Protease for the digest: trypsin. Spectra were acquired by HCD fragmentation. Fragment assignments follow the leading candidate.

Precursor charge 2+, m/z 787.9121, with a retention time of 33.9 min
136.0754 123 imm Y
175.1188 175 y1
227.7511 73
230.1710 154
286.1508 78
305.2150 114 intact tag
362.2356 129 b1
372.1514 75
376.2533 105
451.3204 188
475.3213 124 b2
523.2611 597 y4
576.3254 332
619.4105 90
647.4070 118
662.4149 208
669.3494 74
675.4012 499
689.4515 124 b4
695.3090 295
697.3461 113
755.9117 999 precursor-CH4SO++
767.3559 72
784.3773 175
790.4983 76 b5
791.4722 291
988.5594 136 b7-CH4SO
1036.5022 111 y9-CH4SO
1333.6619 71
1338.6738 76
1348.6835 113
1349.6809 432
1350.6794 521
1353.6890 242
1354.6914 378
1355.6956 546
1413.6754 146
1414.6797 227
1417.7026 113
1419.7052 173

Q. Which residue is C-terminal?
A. Arginine, i.e. R.

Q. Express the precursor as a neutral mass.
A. Neutral mass: 1573.810 Da; formula: (m/z − 1.00728) × 2.

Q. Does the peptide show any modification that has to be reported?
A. Yes, the peptide bears a TMTpro tag on the N-terminus and oxidation on M6.

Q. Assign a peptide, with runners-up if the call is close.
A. [+304.2071]-GITLTM[+15.9949]DYQGR (confident)

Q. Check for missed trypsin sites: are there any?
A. No, none.